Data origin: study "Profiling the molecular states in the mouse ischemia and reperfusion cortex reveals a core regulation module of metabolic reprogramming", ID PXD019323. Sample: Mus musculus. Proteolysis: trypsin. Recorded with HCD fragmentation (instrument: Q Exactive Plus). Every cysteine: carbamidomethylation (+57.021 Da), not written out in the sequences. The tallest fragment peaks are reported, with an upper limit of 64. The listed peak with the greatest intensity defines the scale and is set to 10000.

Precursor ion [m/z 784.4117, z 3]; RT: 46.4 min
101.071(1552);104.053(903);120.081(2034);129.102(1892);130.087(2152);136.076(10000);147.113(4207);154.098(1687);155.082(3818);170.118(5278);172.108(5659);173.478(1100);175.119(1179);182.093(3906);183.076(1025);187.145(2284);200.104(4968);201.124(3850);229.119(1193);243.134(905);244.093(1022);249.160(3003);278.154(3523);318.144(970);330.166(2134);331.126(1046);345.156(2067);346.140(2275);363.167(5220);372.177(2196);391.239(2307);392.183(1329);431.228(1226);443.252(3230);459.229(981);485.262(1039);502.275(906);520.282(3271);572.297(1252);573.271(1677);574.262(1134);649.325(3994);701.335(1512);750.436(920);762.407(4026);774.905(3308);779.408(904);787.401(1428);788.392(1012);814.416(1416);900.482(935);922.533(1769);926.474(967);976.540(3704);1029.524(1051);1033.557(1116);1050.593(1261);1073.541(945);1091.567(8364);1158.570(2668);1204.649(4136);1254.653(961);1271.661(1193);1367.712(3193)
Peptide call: no reliable match